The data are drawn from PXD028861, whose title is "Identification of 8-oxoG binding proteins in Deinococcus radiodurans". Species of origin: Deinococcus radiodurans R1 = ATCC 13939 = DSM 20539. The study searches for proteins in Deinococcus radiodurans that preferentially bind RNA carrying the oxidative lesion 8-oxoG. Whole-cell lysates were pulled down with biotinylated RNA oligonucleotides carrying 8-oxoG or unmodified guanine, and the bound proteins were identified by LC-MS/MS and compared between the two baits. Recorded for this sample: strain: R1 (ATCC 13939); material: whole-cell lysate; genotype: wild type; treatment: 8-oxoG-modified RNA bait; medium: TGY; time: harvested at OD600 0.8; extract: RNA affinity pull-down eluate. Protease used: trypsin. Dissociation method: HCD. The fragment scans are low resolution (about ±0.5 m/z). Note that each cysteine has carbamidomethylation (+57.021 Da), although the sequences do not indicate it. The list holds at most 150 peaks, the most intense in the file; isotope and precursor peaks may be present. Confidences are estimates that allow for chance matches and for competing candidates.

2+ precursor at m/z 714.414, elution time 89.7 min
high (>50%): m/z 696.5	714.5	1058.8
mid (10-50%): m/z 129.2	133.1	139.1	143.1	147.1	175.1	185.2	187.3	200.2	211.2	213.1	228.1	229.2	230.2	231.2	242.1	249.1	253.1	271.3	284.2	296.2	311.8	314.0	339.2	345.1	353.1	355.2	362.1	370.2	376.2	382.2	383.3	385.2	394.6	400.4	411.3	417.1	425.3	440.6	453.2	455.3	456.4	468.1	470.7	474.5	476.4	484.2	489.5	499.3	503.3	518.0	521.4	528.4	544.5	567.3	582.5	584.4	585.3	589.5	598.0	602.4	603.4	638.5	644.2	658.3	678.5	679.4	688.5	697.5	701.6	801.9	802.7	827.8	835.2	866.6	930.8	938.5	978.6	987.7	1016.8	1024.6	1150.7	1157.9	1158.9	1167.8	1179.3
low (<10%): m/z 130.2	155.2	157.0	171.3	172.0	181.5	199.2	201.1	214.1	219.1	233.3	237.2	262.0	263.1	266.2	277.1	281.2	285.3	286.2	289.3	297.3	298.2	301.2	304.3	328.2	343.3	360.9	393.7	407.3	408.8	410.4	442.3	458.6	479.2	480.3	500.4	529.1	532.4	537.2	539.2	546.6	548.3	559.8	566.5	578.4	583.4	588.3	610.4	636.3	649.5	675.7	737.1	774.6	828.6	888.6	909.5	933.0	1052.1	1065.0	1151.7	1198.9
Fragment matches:
476.4,y4
589.5,y5
688.5,y6
930.8,y8
1058.8,y9
1157.9,y10
143.1,b2
271.3,b3
610.4,b6-NH3
1158.9,y10+i
Possible identities: {"AAQVQELVLSTLR": "high, 99%"}
Monoisotopic mass: 1426.8144 Da; Intensity explained: 14%; Bond coverage: 7 of 12; Organism: Deinococcus radiodurans